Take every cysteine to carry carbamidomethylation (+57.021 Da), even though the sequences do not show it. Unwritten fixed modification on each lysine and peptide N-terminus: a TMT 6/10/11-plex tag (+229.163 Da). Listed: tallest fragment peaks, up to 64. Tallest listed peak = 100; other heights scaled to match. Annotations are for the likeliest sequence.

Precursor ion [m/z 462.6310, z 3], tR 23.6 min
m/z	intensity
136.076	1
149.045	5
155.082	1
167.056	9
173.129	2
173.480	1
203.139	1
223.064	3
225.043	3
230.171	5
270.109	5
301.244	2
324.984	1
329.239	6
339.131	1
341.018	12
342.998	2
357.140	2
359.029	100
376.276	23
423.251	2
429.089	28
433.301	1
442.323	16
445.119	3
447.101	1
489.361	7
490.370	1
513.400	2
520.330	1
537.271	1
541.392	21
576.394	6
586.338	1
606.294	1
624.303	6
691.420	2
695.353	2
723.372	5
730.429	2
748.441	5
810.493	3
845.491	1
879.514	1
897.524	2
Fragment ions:
376.276,y1 +K
489.361,y2 +L
576.394,y3 +S
691.420,y4 +D
748.441,y5 +G
845.491,y6 +P
423.251,y6^2
329.239,b1 +V
442.323,b2 +I
541.392,b3 +V
810.493,b6 +PGD
897.524,b7 +S
730.429,y5-H2O
879.514,b7-H2O
301.244,a1
513.400,a3
270.109,internal PGD
357.140,internal PGDS
230.171,cleaved tag
Peptide: VIVPGDSLK
Assignment confidence: high, 99%
PTMs: only the fixed ones
Monoisotopic mass: 1384.8695 Da
Error: +1.2 ppm

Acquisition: Species: Chlamydomonas reinhardtii. Enzyme used for proteolysis: trypsin. The measurements used Orbitrap Fusion as the mass spectrometer and HCD for fragmentation.